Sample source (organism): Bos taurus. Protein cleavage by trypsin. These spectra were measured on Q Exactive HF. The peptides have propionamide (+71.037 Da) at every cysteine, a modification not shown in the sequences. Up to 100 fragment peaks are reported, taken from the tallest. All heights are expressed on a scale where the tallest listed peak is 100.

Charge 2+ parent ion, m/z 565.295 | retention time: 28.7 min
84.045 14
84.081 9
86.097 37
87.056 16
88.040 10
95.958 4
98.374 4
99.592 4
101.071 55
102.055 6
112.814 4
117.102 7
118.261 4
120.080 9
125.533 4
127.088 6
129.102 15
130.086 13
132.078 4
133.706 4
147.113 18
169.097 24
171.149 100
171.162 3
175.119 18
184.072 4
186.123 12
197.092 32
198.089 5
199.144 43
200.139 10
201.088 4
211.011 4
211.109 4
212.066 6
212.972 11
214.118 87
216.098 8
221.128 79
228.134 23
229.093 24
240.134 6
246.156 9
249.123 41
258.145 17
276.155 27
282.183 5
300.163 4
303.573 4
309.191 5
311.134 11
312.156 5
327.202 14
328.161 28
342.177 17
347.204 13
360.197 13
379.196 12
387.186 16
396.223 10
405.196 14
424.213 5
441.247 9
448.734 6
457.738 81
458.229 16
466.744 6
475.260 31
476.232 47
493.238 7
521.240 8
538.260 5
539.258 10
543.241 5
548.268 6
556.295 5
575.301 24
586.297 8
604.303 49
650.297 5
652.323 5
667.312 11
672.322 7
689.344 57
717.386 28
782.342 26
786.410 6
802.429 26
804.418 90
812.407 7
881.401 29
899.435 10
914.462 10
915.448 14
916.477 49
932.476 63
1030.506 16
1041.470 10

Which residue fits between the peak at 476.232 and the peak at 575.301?
The gap is 99.069, which matches valine (V), residue mass 99.068.

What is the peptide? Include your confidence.
VNNLNVAEEK - firm

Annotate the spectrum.
214.12 b2 | 689.34 y6 | 916.48 y8 | 476.23 y4 | 86.10 immonium L/I | 197.09 b2-NH3 | 328.16 b3 | 276.16 y2 | 802.43 y7 | 575.30 y5 | 147.11 y1 | 342.18 internal NNL | 258.15 y2-H2O | 87.06 immonium N | 1030.51 y9 | 387.19 y3-H2O | 458.23 y4-H2O | 129.10 y1-H2O | 405.20 y3 | 327.20 internal LNV | 84.05 immonium E-H2O | 130.09 y1-NH3 | 186.12 a2 | 311.13 b3-NH3 | 899.44 y8-NH3 | 441.25 b4 | 84.08 immonium K-NH3 | 672.32 y6-NH3 | 102.06 immonium E | 556.30 prec-H2O²⁺ | 538.26 b5-NH3 | 300.16 a3

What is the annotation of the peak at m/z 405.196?
Assignment for m/z 405.196: y3, i.e. the last 3 residues (EEK), charge 1+.

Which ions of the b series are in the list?
b2, b3 and b4.

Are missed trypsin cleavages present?
Zero missed sites.